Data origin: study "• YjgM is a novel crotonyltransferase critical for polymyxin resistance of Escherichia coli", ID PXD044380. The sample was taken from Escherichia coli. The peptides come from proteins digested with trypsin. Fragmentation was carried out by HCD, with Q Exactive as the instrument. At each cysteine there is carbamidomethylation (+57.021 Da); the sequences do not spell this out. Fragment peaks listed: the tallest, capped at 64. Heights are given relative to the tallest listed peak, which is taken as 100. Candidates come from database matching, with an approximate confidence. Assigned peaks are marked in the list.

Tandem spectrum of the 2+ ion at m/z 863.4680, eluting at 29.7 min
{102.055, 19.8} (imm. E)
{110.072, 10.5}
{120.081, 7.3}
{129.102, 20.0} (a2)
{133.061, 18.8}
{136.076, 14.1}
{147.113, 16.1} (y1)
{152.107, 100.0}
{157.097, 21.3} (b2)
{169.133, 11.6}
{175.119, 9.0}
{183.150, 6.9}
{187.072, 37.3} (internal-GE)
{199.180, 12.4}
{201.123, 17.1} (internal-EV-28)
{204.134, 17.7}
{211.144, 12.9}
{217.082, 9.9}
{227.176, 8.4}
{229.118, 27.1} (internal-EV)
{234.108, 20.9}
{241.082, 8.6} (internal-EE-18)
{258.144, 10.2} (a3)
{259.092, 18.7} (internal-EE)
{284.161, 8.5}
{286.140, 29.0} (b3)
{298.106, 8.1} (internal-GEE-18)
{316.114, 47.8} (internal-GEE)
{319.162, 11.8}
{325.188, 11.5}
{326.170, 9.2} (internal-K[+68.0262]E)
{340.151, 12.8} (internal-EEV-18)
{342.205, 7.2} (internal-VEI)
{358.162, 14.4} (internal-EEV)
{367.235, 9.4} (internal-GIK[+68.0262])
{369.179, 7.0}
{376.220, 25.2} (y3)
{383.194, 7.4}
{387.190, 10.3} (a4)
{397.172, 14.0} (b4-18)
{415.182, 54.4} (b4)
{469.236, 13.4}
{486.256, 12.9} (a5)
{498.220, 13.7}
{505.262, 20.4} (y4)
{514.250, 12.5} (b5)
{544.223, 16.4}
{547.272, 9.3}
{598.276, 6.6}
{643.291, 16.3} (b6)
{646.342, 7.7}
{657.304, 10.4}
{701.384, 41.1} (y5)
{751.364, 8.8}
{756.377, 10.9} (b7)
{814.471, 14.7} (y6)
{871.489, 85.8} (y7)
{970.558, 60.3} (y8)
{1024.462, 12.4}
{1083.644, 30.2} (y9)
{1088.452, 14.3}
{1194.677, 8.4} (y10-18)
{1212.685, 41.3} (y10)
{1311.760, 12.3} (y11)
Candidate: VGEEVEIVGIK[+68.0262]ETQK
Match confidence: secure, 99%
Other candidates: none close
Mods: crotonylation on K11
Chemical formula: C76H128N18O27
Calculated monoisotopic mass: 1724.9196 Da
Precursor mass error: +1.1 ppm
Explained intensity: 66%
Backbone bonds with an ion: 12 of 14
Measured neutral mass: 1724.921 Da
Order taken from the database: V1-G2, T13-Q14